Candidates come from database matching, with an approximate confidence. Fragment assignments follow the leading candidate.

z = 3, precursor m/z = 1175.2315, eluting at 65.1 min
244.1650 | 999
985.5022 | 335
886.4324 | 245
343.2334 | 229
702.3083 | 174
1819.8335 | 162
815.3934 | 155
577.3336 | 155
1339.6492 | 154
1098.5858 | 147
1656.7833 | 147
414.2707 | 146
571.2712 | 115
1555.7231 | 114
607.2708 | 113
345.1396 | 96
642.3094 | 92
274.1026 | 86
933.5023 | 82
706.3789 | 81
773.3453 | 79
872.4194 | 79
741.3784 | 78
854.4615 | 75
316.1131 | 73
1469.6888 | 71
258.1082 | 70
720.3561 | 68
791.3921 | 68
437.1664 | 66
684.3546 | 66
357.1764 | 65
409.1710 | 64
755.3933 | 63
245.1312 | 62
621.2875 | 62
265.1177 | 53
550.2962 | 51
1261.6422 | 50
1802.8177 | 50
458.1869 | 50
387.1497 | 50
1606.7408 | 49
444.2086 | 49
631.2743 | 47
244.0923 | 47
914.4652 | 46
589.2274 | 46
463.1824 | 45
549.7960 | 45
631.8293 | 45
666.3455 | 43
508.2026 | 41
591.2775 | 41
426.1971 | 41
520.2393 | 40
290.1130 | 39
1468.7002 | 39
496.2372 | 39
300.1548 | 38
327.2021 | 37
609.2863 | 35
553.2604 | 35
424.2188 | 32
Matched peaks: 244.1650 [y2] | 985.5022 [b10] | 886.4324 [b9] | 343.2334 [y3] | 702.3083 [b7] | 1819.8335 [y15] | 815.3934 [b8] | 577.3336 [y5] | 1339.6492 [y11] | 1098.5858 [b11] | 1656.7833 [y14] | 414.2707 [y4] | 1555.7231 [y13] | 345.1396 [internal SGEA] | 274.1026 [internal SGE] | 933.5023 [y8] | 706.3789 [y6] | 316.1131 [internal GEE] | 258.1082 [internal GEA] | 437.1664 [internal YSGE] | 357.1764 [internal ENL] | 245.1312 [b2] | 265.1177 [internal YT] | 1261.6422 [b12] | 1802.8177 [y15-NH3] | 387.1497 [internal GEEA] | 631.2743 [b6] | 244.0923 [internal NE] | 520.2393 [internal NLEY] | 1468.7002 [y12] | 300.1548 [internal IGE] | 327.2021 [internal AALA]
Call: MIGEEAALAVIYSGEAVYTSEYNENLEYAVPK (high)
Chemical formula: C158H239N35O54S; Error: -0.7 ppm; Protein: Extracellular solute-binding protein family 1 (Cthe_0747, A3DDF3); Residues: 222-253; Protein's organism: Acetivibrio thermocellus; Precursor neutral mass: 3522.673 Da; Order not fixed by the main ion series: M1-I2, G3-A6, S13-V17, Y22-E24, N25-L26, P31-K32

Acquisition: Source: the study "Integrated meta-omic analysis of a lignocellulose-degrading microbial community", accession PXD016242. Cells separated from substrate by centrifugation, bead-beating lysis, SDS-PAGE with each lane cut into 16 slices, in-gel trypsin digestion, C18 desalting; nanoLC-MS/MS on Q Exactive, 90 min gradient, data-dependent top-10, label-free quantification. Sample details: organism: SEM1b microbial consortium (Ruminiclostridium thermocellum, Coprothermobacter proteolyticus, Methanothermobacter thermautotrophicus and others); material: cells from culture; medium: spruce cellulose medium; time: 13 h. The proteins underwent trypsin digestion. How were the spectra acquired? On Q Exactive, using HCD.